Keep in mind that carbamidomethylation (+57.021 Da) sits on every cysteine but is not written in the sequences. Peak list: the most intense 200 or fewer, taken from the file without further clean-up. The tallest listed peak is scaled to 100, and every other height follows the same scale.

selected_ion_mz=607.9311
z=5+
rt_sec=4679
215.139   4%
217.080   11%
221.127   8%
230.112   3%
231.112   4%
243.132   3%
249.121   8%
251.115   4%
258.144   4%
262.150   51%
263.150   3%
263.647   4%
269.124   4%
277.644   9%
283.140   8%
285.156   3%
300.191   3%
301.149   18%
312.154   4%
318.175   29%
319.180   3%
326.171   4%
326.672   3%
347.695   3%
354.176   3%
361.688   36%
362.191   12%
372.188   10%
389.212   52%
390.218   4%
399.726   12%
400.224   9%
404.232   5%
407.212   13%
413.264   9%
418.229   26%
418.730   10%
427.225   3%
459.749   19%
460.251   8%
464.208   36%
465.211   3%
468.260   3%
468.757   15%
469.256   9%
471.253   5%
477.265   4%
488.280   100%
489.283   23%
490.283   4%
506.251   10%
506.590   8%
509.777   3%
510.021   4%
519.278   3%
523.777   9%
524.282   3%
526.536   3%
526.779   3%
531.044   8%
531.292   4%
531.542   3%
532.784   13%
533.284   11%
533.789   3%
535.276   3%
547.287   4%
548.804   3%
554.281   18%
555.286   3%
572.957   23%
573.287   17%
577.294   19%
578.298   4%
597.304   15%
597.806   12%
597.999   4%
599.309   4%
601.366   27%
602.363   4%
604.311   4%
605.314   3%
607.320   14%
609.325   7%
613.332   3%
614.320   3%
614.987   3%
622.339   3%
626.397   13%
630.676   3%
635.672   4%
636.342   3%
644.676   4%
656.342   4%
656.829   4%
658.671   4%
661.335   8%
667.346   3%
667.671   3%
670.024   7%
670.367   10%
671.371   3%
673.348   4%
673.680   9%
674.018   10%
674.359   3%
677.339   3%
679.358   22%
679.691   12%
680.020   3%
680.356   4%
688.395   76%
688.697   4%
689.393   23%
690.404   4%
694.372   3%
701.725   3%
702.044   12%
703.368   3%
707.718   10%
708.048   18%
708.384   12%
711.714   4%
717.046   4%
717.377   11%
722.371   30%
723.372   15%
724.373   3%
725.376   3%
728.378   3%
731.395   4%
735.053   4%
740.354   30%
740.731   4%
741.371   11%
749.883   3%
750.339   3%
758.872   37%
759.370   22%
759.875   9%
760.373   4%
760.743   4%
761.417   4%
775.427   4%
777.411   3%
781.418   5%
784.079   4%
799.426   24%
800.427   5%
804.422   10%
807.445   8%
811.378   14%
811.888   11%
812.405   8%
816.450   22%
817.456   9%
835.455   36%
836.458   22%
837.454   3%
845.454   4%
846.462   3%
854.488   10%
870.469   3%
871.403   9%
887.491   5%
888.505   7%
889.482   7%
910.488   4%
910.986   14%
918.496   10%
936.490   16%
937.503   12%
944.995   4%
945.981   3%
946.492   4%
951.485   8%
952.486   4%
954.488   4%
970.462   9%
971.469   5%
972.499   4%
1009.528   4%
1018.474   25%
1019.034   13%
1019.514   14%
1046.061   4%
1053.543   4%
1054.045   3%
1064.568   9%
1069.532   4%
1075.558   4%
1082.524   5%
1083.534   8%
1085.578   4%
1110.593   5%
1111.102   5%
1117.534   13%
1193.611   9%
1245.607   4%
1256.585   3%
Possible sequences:
#1 [Acetyl]-AHRFPALTQEQKKELSEIAQSIVANGK (0.99)
Mods: acetylation on the N-terminus; Formula: C133H219N39O42; Monoisotopic mass: 3034.6200 Da; Share of listed intensity explained: 51%; Cleavages seen: 20 of 26; Source protein: Fructose-bisphosphate aldolase B (ALDOB, P05062); Position in protein: 2-28; Organism: Homo sapiens; Order not fixed by the main ion series: A1-H2, K12-L15, N25-K27
Matched peaks: 488.280 is y5, 688.395 is y7, 389.212 is y4, 835.455 is b7, 361.688 is b6^2+, 722.371 is b6, 318.175 is y3, 601.366 is y6, 418.229 is b7^2+, 799.426 is y8-NH3, 689.393 is y7 M+1, 489.283 is y5 M+1, 679.358 is b17^3+, 836.458 is b7 M+1, 816.450 is y8, 459.749 is b8-H2O^2+, 301.149 is y3-NH3, 554.281 is b4, 936.490 is b8, 723.372 is b6 M+1, 597.304 is b10^2+, 468.757 is b8^2+, 532.784 is b9^2+, 407.212 is b3, 679.691 is b17^3+ M+1, 597.806 is b10^2+ M+1, 399.726 is y8-H2O^2+, 362.191 is b6^2+ M+1, 533.284 is b9^2+ M+1, 217.080 is int. SE, 418.730 is b7^2+ M+1, 918.496 is b8-H2O, 372.188 is y4-NH3, 523.777 is b9-H2O^2+, 1193.611 is b10, 817.456 is y8 M+1, 400.224 is y8-H2O^2+ M+1, 277.644 is b4^2+, 469.256 is b8^2+ M+1, 1064.568 is b9, 460.251 is b8-H2O^2+ M+1, 661.335 is b11^2+, 887.491 is y9, 471.253 is y5-NH3, 1110.593 is b19^2+, 1111.102 is b19^2+ M+1, 800.427 is y8-NH3 M+1, 740.731 is b19^3+, 910.488 is b15^2+, 258.144 is int. KE, 215.139 is int. LT, 390.218 is y4 M+1, 490.283 is y5 M+2, 326.171 is b5^2+, 1009.528 is b17-H2O^2+, 944.995 is b16-H2O^2+, 680.356 is b17^3+ M+3, 717.046 is b18^3+, 251.115 is b2, 837.454 is b7 M+2, 724.373 is b6 M+2, 533.789 is b9^2+ M+2, 555.286 is b4 M+1, 230.112 is int. TQ, 636.342 is b16^3+, 524.282 is b9-H2O^2+ M+1, 680.020 is b17^3+ M+2, 285.156 is int. VAN, 319.180 is y3 M+1, 870.469 is y9-NH3, 694.372 is a6, 326.672 is b5^2+ M+1, 243.132 is int. EL, 300.191 is int. SIV

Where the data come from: The sample was prepared from Homo sapiens. Experimental condition: material: urine; method: MStern blot, Q Exactive, 75 min gradient, DDA. Proteins were cut into peptides with trypsin. The experiment used HCD for fragmentation.